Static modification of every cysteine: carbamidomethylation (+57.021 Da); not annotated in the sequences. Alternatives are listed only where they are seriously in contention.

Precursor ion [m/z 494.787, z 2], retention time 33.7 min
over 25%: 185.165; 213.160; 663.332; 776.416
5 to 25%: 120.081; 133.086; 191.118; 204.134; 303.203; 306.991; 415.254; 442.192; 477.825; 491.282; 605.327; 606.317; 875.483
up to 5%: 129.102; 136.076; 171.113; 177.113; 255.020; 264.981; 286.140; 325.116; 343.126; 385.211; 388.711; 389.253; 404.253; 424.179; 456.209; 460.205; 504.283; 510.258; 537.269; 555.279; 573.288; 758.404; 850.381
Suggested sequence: IVIGDSTVGK
Certainty: 0.99
Also possible: none close
Formula: C43H77N11O15
Intensity explained: 74%
Observed mass: 987.559 Da
Order not shown by the fragments: G4-D5, G9-K10
Interpreted peaks: y2 204.134, y3 303.203, y4 404.253, y5 491.282, y7 663.332, y8 776.416, y8 2+ 388.711, y9 875.483, b2 213.160, y1-H2O 129.102, y8-H2O 758.404, a2 185.165, int(IG) 171.113, int(IGD) 286.140, int(VIGD) 385.211

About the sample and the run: organism=Homo sapiens. These are HCD spectra.